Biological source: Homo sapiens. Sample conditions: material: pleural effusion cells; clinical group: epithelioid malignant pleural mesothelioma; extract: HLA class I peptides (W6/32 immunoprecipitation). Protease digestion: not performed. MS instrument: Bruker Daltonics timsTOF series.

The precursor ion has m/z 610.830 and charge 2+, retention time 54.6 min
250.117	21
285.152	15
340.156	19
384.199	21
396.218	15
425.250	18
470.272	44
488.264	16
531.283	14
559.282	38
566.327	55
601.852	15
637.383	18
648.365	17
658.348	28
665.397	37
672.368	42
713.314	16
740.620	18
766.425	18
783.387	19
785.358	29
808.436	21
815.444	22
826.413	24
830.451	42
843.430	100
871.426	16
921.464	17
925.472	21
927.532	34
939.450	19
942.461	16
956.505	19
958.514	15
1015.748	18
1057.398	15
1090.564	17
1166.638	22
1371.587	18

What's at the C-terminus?
Residue: phenylalanine (F).

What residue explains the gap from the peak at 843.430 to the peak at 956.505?
Peak-to-peak difference 113.075; matches leucine or isoleucine (L/I), residue mass 113.084.

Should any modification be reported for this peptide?
The answer is no.

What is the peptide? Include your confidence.
1. NYLPAINGIVF (prob. 99%)

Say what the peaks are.
y8 830.45, b5 559.28, b6 672.37, b8 843.43, b9 956.51, b8-NH3 826.41, a2 250.12, a5 531.28, a8 815.44, int ING 285.15, int PAIN 396.22, int PAINGI 566.33

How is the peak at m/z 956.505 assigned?
m/z 956.505 represents b9, namely the first 9 residues (NYLPAINGI), charge 1+.